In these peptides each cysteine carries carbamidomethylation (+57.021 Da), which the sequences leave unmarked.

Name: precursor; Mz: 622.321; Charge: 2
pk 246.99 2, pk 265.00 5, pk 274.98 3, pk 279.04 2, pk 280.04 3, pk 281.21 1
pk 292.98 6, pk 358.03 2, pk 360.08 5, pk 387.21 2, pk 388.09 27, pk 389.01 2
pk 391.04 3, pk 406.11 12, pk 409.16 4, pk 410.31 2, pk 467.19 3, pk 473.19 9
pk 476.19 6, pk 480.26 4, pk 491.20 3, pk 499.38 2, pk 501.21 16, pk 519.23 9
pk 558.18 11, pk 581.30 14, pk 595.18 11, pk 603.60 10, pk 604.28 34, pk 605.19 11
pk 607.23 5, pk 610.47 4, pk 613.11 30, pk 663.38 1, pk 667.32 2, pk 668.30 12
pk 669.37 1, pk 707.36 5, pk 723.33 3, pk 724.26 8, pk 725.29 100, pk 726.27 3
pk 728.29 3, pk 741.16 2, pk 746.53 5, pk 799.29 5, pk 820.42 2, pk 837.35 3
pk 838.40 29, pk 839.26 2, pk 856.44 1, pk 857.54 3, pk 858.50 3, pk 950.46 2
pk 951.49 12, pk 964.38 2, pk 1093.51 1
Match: EYLLGSTAEEK(+4) (99%)
Bonds covered: 9 of 10
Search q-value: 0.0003
Protein: Eukaryotic translation elongation factor 1 epsilon-1 (EEF1E1, O43324)
Taxon: Homo sapiens
Neutral mass: 1242.627 Da
Peaks accounted for:
y7: 725.29
parent-H2O++: 613.11
y8: 838.40
b3-H2O: 388.09
b4-H2O: 501.21
y5: 581.30
b3: 406.11
y6: 668.30
y9: 951.49
b5-H2O or y10++: 558.18
b4: 519.23
b2: 292.98
y9++: 476.19
y7-H2O: 707.36
a2: 265.00
y3: 409.16
y4: 480.26
y2: 280.04
y7 13C: 726.27
a4: 491.20
b2-H2O: 274.98
b3-H2O 13C: 389.01
y8-H2O: 820.42
y8 13C: 839.26
b9: 964.38
b6: 663.38
y6 13C: 669.37
b10: 1093.51

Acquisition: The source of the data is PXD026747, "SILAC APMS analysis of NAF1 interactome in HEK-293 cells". Source species: Homo sapiens. The sample: strain: Flp-In T-REx 293; material: cells; time: 3 h induction. Proteins were subjected to digestion with trypsin. MS used: LTQ Orbitrap Elite. MS2 resolution: low (0.5 m/z tolerance).